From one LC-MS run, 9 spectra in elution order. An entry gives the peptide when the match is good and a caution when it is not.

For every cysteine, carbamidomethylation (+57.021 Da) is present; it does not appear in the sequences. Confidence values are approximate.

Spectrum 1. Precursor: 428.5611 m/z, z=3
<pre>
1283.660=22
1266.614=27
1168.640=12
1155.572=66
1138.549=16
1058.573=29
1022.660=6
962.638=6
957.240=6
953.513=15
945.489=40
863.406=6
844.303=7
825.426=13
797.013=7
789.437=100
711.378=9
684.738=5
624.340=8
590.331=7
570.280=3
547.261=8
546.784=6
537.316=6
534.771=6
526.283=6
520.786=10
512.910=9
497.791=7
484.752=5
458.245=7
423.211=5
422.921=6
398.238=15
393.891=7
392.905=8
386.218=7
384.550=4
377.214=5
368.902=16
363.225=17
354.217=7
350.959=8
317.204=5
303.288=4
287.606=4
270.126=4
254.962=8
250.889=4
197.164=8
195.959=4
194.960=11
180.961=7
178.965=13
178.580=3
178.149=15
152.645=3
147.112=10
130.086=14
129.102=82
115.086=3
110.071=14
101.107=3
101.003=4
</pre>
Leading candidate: KSDKNSSFRSK
P(correct): 99%
Labelled peaks: a1 (101.107), y1-18 (129.102), y1-17 (130.086), y1 (147.112), y9^2 (534.771), y4 (537.316), y5 (624.340), y6 (711.378), y7 (825.426), y8 (953.513), y10-17 (1138.549), y10 (1155.572), p (1283.660)

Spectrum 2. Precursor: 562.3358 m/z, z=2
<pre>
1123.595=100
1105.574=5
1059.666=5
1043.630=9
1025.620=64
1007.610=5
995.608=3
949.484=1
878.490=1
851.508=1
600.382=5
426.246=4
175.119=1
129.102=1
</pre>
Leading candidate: RIYAM[Oxidation]KVVK
P(correct): 60%
Labelled peaks: y1-18 (129.102), b7 (878.490)

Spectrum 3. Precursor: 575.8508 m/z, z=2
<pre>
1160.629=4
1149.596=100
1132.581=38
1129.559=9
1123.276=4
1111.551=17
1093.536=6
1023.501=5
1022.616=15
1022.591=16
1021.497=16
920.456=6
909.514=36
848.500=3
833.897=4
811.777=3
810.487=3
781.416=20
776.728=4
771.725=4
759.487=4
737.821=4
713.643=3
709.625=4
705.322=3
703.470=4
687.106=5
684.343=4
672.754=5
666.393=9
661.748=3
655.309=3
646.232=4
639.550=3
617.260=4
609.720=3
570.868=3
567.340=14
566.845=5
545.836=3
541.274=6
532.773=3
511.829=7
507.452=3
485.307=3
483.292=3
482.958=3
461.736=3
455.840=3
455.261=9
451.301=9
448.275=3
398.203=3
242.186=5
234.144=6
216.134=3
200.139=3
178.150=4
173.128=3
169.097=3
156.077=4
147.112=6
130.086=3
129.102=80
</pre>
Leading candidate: KLKDYLRSK
P(correct): 99%
Labelled peaks: y1-18 (129.102), y1-17 (130.086), y1 (147.112), y2-18 (216.134), y2 (234.144), b2 (242.186), y7^2 (455.261), b4 (485.307), p-18^2 (566.845), p-17^2 (567.340), y5 (666.393), y6 (781.416), y7 (909.514), y8 (1022.591)

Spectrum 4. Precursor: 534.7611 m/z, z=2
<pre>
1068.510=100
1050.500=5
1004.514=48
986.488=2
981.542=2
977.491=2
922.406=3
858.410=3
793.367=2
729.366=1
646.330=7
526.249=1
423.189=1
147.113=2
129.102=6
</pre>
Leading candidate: RLFGGDM[Oxidation]EK
P(correct): 90%
Labelled peaks: y1-18 (129.102), y1 (147.113), y3 (423.189), p-17^2 (526.249), b6 (646.330), b7-64 (729.366), b7 (793.367), b8-64 (858.410), b8 (922.406), p (1068.510)

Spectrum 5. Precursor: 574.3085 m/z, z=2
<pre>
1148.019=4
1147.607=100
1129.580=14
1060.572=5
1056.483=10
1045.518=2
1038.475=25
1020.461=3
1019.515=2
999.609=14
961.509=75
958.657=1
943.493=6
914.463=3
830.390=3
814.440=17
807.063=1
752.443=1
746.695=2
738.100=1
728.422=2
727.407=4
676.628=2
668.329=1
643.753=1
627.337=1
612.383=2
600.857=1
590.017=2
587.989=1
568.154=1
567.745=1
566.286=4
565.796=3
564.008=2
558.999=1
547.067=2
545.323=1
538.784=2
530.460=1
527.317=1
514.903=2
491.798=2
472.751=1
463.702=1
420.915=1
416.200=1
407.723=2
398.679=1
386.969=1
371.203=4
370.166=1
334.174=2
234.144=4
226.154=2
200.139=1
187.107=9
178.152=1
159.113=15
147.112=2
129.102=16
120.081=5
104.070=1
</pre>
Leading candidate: SVFSDKLHSK
P(correct): 99%
Labelled peaks: Imm-F (120.081), y1-18 (129.102), y1 (147.112), a2 (159.113), b2 (187.107), y2 (234.144), b3 (334.174), y3 (371.203), y7^2 (407.723), p-17^2 (565.796), y5 (612.383), y6 (727.407), y7 (814.440), b8 (914.463), y8-18 (943.493), y8 (961.509), y9 (1060.572), p (1147.607)

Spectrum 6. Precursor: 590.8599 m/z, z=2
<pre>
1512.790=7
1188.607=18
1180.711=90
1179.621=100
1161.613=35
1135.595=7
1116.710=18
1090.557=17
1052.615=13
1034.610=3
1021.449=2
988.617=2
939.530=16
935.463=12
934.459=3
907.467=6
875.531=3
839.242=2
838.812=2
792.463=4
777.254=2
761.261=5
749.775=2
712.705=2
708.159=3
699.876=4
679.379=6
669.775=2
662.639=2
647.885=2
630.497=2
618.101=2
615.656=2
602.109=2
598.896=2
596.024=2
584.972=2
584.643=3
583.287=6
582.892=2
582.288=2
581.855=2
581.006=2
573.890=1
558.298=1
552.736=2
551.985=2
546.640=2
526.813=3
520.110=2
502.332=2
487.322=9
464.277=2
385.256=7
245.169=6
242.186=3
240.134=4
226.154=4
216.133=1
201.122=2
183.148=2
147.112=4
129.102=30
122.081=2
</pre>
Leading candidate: KLFIGM[Oxidation]ISKK
P(correct): 90%
Labelled peaks: y1-18 (129.102), y1 (147.112), b2 (242.186), b4 (502.332), y9^2 (526.813), p-18^2 (581.855), y6 (679.379), y7 (792.463), y8-64 (875.531), y8 (939.530), y9-64 (988.617), b9 (1034.610), y9 (1052.615), p (1180.711)

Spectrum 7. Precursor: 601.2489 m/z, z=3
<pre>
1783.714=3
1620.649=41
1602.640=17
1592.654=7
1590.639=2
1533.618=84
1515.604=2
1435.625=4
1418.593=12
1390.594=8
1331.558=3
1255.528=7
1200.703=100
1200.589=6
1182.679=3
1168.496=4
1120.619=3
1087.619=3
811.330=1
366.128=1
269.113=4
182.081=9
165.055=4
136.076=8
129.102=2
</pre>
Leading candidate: SDRSSGGSYRDSYDSY
P(correct): 90%
Labelled peaks: Imm-Y (136.076), y1 (182.081), y2 (269.113), y3-18 (366.128), b11 (1168.496), b12 (1255.528), a13 (1390.594), b13 (1418.593), b14-18 (1515.604), b14 (1533.618), a15 (1592.654), b15-18 (1602.640), b15 (1620.649)

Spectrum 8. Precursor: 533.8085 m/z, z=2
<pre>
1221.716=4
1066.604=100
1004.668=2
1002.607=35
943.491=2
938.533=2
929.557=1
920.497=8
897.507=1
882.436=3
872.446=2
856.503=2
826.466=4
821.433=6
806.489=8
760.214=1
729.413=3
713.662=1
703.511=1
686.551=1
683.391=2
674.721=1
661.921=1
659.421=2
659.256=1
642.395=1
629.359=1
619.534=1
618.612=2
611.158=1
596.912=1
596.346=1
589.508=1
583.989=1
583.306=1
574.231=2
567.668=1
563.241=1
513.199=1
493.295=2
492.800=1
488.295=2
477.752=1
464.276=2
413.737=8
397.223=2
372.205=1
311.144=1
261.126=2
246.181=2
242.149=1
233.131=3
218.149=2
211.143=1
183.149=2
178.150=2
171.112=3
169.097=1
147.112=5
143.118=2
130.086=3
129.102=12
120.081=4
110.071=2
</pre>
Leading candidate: M[Oxidation]LFSRGLVK
P(correct): 98%
Labelled peaks: Imm-F (120.081), y1-18 (129.102), y1-17 (130.086), y1 (147.112), a2 (233.131), y2 (246.181), b2 (261.126), y6-17 (642.395), y6 (659.421), y7 (806.489), b7 (821.433), b8-64 (856.503), b8 (920.497), p (1066.604)

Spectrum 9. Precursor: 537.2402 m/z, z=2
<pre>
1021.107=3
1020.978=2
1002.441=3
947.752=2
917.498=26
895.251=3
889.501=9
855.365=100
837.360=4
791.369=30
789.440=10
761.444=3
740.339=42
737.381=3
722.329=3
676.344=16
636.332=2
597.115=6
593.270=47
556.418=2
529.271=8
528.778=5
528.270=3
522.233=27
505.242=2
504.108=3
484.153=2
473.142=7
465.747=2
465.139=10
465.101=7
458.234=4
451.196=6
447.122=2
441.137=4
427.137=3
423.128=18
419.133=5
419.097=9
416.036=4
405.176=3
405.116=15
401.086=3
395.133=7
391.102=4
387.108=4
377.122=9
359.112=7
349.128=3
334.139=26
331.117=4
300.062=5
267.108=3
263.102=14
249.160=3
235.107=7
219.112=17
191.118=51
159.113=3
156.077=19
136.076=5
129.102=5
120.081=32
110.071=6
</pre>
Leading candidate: AFDFAAREM[Oxidation]
P(correct): 99%
Labelled peaks: Imm-F (120.081), a2 (191.118), b2 (219.112), int. FD-28 (235.107), int. FD (263.102), b3 (334.139), int. DFAA (405.176), y3 (451.196), y4-64 (458.234), p-64^2 (505.242), y4 (522.233), y5-64 (529.271), y5 (593.270), y6-64 (676.344), y6-18 (722.329), y6 (740.339), y7-64 (791.369), y7-18 (837.360), y7 (855.365), y8 (1002.441)

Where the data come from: This one is from Homo sapiens. The peptides went into the measurement without being digested by a protease. Data acquired on Orbitrap Fusion Lumos.